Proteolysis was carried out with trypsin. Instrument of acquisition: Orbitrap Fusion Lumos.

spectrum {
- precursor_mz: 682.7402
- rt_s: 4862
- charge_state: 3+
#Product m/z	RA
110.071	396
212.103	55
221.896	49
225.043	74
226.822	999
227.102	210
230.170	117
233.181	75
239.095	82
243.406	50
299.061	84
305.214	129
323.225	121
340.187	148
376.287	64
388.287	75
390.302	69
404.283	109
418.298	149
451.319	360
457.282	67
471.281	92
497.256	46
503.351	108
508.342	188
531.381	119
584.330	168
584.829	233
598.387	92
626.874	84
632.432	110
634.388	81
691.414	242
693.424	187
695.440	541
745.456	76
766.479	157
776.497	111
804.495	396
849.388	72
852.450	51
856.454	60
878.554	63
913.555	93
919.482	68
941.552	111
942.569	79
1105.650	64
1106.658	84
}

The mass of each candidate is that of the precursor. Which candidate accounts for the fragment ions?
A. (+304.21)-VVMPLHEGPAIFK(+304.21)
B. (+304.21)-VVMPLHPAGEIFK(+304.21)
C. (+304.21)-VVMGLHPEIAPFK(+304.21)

C
Ion types: b and y; matched: 6 for A, 5 for B and 13 for C.

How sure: 0.99
Assigned peaks:
y1	451.319
y2	598.387
y3	695.440
y4	766.479
y7	1105.650
b1	404.283
b2	503.351
b3	634.388
b4	691.414
b5	804.495
b6	941.552
b6^2	471.281
b8^2	584.330
a1	376.287
a5	776.497
a6	913.555
internal PE	227.102
internal PEI	340.187
imm. H	110.071
whole tag	305.214
b8^2 isotope	584.829
y7 isotope	1106.658